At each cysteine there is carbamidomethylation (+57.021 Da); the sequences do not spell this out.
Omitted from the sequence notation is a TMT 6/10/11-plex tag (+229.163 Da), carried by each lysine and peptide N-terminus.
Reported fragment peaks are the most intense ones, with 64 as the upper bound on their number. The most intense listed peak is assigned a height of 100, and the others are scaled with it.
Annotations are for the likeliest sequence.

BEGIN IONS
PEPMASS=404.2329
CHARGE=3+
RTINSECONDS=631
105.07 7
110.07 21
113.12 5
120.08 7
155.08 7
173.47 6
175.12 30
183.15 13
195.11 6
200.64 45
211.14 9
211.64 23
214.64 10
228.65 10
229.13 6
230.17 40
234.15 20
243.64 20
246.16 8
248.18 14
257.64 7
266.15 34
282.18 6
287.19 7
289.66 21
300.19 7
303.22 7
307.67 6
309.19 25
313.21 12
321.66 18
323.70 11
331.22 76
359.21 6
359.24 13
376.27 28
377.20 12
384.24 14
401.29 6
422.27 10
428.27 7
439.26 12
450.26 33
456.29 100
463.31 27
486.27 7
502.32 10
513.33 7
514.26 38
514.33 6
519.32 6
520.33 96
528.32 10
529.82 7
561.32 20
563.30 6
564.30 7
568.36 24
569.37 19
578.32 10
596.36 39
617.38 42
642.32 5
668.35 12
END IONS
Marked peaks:
  175.12 y1
  246.16 y2
  359.24 y3
  456.29 y4
  228.65 y4^2
  569.37 y5
  377.20 b1
  514.26 b2
  257.64 b2^2
  642.32 b3
  321.66 b3^2
  229.13 y2-NH3
  439.26 y4-NH3
  450.26 b2-CH4SO
  578.32 b3-CH4SO
  486.27 a2
  282.18 int(PLA)
  110.07 immonium H
  230.17 whole tag
Sequence: M(ox)HQLPLAR - firm, 99%
Modified residues: oxidation on M1
Elemental formula: C50[13C]4H92N15[15N]O13S
Theoretical neutral mass: 1209.6855 Da
Precursor error: -7.1 ppm
Intensity explained: 34%
Cleavages seen: 7 of 7
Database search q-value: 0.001
From protein: Core Histone H2A/H2B/H3 domain-containing protein (CTHT_0022520, G0S4E4)
Species: Chaetomium thermophilum

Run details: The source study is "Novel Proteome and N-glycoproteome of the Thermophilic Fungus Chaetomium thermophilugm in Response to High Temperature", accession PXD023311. Derived from Thermochaetoides thermophila. Sample conditions: strain: CGMCC 3.17990; material: mycelium; medium: CCM medium; time: 3 days growth; temperature: 30, 50 and 55 °C mixed in one TMT set; fraction: 12. Proteins were digested with trypsin. Spectra were acquired by HCD fragmentation; the instrument was Q Exactive Plus.